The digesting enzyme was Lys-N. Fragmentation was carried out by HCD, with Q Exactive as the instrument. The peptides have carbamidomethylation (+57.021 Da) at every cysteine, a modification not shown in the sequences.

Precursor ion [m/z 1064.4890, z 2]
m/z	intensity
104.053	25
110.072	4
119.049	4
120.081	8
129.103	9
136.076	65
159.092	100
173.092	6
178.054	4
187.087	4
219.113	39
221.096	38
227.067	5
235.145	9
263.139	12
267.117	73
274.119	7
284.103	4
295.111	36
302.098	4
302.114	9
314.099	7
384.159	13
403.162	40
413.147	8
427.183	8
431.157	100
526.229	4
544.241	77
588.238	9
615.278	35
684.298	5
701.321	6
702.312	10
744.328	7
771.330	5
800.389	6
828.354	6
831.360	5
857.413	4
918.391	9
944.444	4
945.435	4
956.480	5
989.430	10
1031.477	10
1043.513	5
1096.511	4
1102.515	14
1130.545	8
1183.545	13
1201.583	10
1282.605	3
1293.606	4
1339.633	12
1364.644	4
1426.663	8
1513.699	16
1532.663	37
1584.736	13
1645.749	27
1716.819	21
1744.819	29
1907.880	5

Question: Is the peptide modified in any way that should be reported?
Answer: Yes. Modification entry: acetylation on the N-terminus.

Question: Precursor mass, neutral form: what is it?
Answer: The expression (m/z − 1.00728) × 2 evaluates to 2126.963 Da.

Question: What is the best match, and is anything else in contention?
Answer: (+42.01)-SDWLASSGVSNRDDLVYMA
Confidence: 0.99
Competing matches: none found

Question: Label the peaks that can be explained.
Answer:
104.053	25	imm M
110.072	4	unknown
119.049	4	unknown
120.081	8	unknown
129.103	9	unknown
136.076	65	imm Y
159.092	100	imm W
173.092	6	unknown
178.054	4	unknown
187.087	4	unknown
219.113	39	unknown
221.096	38	y2
227.067	5	b2-H2O
235.145	9	int. VY-CO
263.139	12	int. VY
267.117	73	int. YM-CO
274.119	7	int. DW-CO
284.103	4	unknown
295.111	36	int. YM
302.098	4	unknown
302.114	9	int. DW
314.099	7	unknown
384.159	13	y3
403.162	40	a3
413.147	8	b3-H2O
427.183	8	unknown
431.157	100	b3
526.229	4	b4-H2O
544.241	77	b4
588.238	9	unknown
615.278	35	b5
684.298	5	b6-H2O
701.321	6	unknown
702.312	10	b6
744.328	7	unknown
771.330	5	b7-H2O
800.389	6	unknown
828.354	6	b8-H2O
831.360	5	unknown
857.413	4	unknown
918.391	9	unknown
944.444	4	unknown
945.435	4	b9
956.480	5	unknown
989.430	10	unknown
1031.477	10	unknown
1043.513	5	unknown
1096.511	4	y9
1102.515	14	unknown
1130.545	8	unknown
1183.545	13	y10
1201.583	10	unknown
1282.605	3	y11
1293.606	4	unknown
1339.633	12	y12
1364.644	4	unknown
1426.663	8	y13
1513.699	16	y14
1532.663	37	b14
1584.736	13	y15
1645.749	27	b15
1716.819	21	a16
1744.819	29	b16
1907.880	5	b17

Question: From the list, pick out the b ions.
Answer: b3, b4, b5, b6, b9, b14, b15, b16 and b17.